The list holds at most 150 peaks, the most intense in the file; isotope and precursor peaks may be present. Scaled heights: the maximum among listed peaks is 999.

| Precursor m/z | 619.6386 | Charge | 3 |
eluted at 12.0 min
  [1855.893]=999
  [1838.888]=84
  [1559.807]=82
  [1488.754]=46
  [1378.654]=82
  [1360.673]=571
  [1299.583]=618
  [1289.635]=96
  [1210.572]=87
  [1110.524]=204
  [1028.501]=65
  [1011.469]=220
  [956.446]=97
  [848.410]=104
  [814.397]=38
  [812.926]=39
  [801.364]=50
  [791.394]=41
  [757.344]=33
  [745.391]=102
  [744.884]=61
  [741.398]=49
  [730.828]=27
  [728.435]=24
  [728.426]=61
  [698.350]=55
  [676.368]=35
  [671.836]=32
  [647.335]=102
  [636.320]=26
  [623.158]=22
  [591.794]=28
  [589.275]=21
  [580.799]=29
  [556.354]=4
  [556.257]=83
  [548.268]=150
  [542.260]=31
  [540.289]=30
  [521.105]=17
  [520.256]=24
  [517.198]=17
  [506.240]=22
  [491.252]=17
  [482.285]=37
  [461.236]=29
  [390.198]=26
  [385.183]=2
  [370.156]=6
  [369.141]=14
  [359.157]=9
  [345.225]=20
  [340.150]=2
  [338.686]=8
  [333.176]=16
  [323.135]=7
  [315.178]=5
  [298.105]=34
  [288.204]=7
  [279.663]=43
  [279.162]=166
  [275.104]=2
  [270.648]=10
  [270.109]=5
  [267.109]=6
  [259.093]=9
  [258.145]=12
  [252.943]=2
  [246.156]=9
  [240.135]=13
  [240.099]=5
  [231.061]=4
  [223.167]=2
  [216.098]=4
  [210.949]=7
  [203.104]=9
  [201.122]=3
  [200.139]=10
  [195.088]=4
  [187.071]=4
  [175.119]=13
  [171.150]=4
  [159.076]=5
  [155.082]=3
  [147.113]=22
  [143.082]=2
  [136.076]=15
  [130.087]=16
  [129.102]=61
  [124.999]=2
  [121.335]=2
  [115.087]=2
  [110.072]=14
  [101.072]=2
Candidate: [-17.0265]-QGEAKAEREEVVSAGGEK
Confidence: 0.99
Mods: cyclisation to pyroglutamate on the N-terminus; Elemental formula: C76H125N23O31; Calculated monoisotopic mass: 1855.8912 Da; Error: +1.5 ppm; Intensity explained: 34%; Backbone bonds with an ion: 12 of 17; Protein: Armadillo-like repeats domain-containing protein (CHLRE_09g402950v5, A0A2K3DCP5); Position in protein: 99-116; Measured neutral mass: 1855.894 Da; Order not shown by the fragments: Q1-E3, R8-E10, G16-E17
Peak assignments: [(101.07, "Imm-Q"), (129.10, "y1-H2O"), (130.09, "y1-NH3"), (147.11, "y1"), (216.10, "SAG internal"), (258.15, "y2-H2O"), (270.11, "a3"), (298.11, "b3"), (333.18, "y3"), (369.14, "b4"), (390.20, "y4"), (461.24, "y5"), (548.27, "y6"), (556.26, "b10²⁺"), (580.80, "y11²⁺"), (636.32, "y12-H2O²⁺"), (647.34, "y7"), (671.84, "y13-H2O²⁺"), (744.88, "y14²⁺"), (745.39, "y14²⁺ 13C"), (1210.57, "b11"), (1289.64, "y12"), (1360.67, "y13"), (1378.65, "b13-H2O"), (1488.75, "y14"), (1559.81, "y15")]

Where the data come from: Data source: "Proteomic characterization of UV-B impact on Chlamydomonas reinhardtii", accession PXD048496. Source species: Chlamydomonas reinhardtii. Experimental condition: material: cells, membrane-enriched pellet; treatment: UV-B; time: 16 h; medium: High Salt Medium. The peptides result from digestion with trypsin. Mass spectrometer used: Q Exactive HF.